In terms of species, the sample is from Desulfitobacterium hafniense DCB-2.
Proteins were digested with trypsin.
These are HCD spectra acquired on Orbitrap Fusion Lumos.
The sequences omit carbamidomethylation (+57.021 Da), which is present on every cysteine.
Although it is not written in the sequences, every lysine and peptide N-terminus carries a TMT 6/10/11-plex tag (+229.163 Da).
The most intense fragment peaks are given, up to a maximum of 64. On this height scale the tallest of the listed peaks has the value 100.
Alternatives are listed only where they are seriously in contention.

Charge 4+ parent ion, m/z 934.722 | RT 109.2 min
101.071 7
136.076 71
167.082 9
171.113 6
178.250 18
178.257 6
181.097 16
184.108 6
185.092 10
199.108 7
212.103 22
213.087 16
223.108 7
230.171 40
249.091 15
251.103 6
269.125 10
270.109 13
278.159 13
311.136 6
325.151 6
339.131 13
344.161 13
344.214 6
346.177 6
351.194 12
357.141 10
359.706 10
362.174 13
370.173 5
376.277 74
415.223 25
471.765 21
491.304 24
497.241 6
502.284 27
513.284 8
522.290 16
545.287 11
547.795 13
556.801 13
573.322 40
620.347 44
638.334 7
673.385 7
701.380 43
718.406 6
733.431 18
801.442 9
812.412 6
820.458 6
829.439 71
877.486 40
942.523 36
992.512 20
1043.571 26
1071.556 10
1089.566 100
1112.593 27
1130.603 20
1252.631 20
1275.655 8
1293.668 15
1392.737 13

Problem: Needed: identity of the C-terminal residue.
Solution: Residue: lysine (K).

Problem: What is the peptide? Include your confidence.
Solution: NGTAQQLTSYVTM(ox)ITGPNPTYYPDGSIEDK
Match confidence: secure, 99%
Competing matches: n/a

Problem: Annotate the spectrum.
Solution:
ion	m/z
immonium Q	101.07
immonium Y	136.08
internal PT-CO	171.11
internal PT-H2O	181.10
internal PN-CO	184.11
internal PD-CO	185.09
internal PT	199.11
internal PN	212.10
internal PD	213.09
internal SY-CO	223.11
whole tag	230.17
internal TM(ox)	249.09
internal SY	251.10
internal GPN	269.13
internal PDG	270.11
b1	344.21
internal PDGS	357.14
internal TM(ox)I	362.17
internal TGPN	370.17
y1	376.28
y2	491.30
b3	502.28
y8++	545.29
b4	573.32
y3	620.35
a5	673.39
b5	701.38
y4	733.43
a6	801.44
b6-NH3	812.41
y5	820.46
b6	829.44
y6	877.49
b7	942.52
y7	992.51
b8	1043.57
y8-H2O	1071.56
y8	1089.57
b9-H2O	1112.59
b9	1130.60
y9	1252.63
b10-H2O	1275.66
b10	1293.67
b11	1392.74